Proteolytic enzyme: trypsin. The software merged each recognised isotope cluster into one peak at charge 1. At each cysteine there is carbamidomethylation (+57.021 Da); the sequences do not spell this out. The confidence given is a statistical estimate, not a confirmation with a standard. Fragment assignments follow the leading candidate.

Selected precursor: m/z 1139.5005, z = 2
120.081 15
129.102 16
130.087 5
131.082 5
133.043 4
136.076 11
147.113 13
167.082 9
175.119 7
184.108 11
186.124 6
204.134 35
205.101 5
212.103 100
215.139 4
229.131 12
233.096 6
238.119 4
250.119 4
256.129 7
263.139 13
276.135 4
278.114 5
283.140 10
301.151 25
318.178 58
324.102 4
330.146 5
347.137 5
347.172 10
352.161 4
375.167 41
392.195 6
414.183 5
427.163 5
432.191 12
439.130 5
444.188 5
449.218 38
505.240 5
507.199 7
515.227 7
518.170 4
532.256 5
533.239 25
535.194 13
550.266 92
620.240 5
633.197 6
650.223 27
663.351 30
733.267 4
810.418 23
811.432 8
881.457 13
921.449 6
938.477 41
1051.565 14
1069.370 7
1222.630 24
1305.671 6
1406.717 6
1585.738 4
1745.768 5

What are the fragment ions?
147.113 -> y1; 204.134 -> y2; 318.178 -> y3; 449.218 -> y4; 550.266 -> y5; 663.351 -> y6; 810.418 -> y7; 881.457 -> y8; 938.477 -> y9; 1051.565 -> y10; 1222.630 -> y12; 1585.738 -> y15; 1745.768 -> y16; 256.129 -> b3; 533.239 -> b5; 129.102 -> y1-H2O; 130.087 -> y1-NH3; 186.124 -> y2-H2O; 301.151 -> y3-NH3; 432.191 -> y4-NH3; 532.256 -> y5-H2O; 921.449 -> y9-NH3; 1305.671 -> y13-CH4SO; 1406.717 -> y14-CH4SO; 238.119 -> b3-H2O; 352.161 -> b4-H2O; 515.227 -> b5-H2O; 131.082 -> a2; 505.240 -> a5; 184.108 -> int(PN-CO); 205.101 -> int(TM-CO); 212.103 -> int(PN); 215.139 -> int(IT); 233.096 -> int(TM); 250.119 -> int(NY-CO); 276.135 -> int(GAF); 278.114 -> int(NY); 283.140 -> int(APN); 324.102 -> int(YC); 347.137 -> int(TMN); 375.167 -> int(PNY); 439.130 -> int(YCD); 535.194 -> int(PNYC); 650.223 -> int(PNYCD); 120.081 -> imm(F); 133.043 -> imm(C(cam)); 136.076 -> imm(Y)

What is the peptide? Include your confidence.
SAPNYCDTM(ox)GNLGAFITMNGK
Match confidence: secure

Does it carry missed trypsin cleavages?
No missed sites.

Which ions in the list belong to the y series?
y1, y2, y3, y4, y5, y6, y7, y8, y9, y10, y12, y15 and y16.